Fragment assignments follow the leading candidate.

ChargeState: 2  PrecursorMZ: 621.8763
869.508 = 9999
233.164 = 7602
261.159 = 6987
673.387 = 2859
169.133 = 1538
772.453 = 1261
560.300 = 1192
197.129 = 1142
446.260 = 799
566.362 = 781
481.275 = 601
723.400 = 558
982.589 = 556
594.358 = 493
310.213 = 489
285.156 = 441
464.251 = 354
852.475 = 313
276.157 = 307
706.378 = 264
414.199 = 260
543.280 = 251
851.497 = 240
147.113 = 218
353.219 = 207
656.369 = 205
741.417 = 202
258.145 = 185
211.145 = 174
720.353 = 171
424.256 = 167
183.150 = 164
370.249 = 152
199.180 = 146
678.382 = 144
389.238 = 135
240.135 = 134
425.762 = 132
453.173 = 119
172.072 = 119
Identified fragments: 147.113: y1+ | 276.157: y2+ | 389.238: y3+ | 446.260: y4+ | 560.300: y5+ | 673.387: y6+ | 772.453: y7+ | 869.508: y8+ | 982.589: y9+ | 261.159: b2+ | 258.145: y2-H2O+ | 543.280: y5-NH3+ | 656.369: y6-NH3+ | 851.497: y8-H2O+ | 852.475: y8-NH3+ | 233.164: a2+ | 169.133: internal-PV-CO | 172.072: internal-NG | 183.150: internal-IP-CO | 197.129: internal-PV | 211.145: internal-IP | 285.156: internal-LNG | 310.213: internal-IPV | 414.199: internal-NGLE | 424.256: internal-PVLN | 481.275: internal-PVLNG | 594.358: internal-PVLNGL
Peptide call: FLIPVLNGLEK
Match confidence: 99%
Protein match: Symplekin (SYMPK, Q92797); Location: 890-900; Organism: Homo sapiens; Neutral mass: 1241.738 Da; Residues the ladder does not order: F1-L2

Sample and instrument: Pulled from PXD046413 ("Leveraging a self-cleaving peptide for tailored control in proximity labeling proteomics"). The biological material was derived from Homo sapiens. Conditions of this sample: material: cells; extract: streptavidin pull-down of biotinylated proteins. The peptides come from proteins digested with trypsin. Instrument: Q Exactive HF. Peaks come from MaxQuant's processed lists, in which most multiply charged fragments are given as 1+.